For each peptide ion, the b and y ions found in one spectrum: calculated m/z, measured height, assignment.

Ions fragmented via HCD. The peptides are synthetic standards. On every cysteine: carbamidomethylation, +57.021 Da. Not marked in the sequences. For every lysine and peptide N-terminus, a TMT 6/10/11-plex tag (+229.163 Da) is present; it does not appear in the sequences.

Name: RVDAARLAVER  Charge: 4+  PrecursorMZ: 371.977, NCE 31
```
175.119; 50 "y1"
193.639; 10 "b1++"
300.186; 30 "b6+++"
300.687; 90 "b3++"
304.162; 30 "y2"
361.559; 10 "b8+++"
371.724; 70 "b5++"
372.230; 999 "y6++"
403.230; 40 "y3"
407.748; 20 "y7++"
437.596; 40 "b10+++"
443.267; 140 "y8++"
474.267; 40 "y4"
500.780; 40 "y9++"
550.315; 10 "y10++"
587.351; 20 "y5"
```

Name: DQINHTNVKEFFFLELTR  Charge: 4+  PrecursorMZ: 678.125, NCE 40
```
175.119; 350 "y1"
276.167; 50 "y2"
345.197; 260 "b1"
389.251; 190 "y3"
419.224; 170 "b5++"
469.748; 110 "b6++"
473.256; 679 "b2"
503.624; 40 "b9+++"
518.293; 180 "y4"
526.770; 70 "b7++"
546.639; 70 "b10+++"
576.304; 30 "b8++"
586.340; 450 "b3"
595.661; 50 "b11+++"
631.377; 210 "y5"
644.684; 60 "b12+++"
670.705; 20 "y14+++"
693.707; 30 "b13+++"
700.383; 999 "b4"
778.446; 280 "y6"
779.945; 230 "y10++"
829.479; 130 "y11++"
837.442; 60 "b5"
845.793; 20 "b17+++"
886.501; 380 "y12++"
892.988; 30 "b11++"
925.514; 250 "y7"
937.025; 320 "y13++"
1005.554; 70 "y14++"
1052.532; 20 "b7"
1062.576; 20 "y15++"
1072.583; 200 "y8"
1096.599; 20 "b14++"
1201.625; 180 "y9"
1558.883; 20 "y10"
```

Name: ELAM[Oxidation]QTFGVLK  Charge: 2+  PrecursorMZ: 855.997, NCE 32
```
359.213; 909 "b1"
376.276; 999 "y1"
472.297; 769 "b2"
489.360; 739 "y2"
543.334; 809 "b3"
588.428; 180 "y3"
645.450; 629 "y4"
676.894; 10 "y10++"
690.369; 160 "b4"
792.518; 569 "y5"
818.428; 140 "b5"
893.566; 450 "y6"
919.476; 130 "b6"
1021.624; 310 "y7"
1066.544; 90 "b7"
1123.566; 110 "b8"
1168.660; 70 "y8"
1222.634; 160 "b9"
1239.697; 90 "y9"
1335.718; 100 "b10"
1352.781; 80 "y10"
```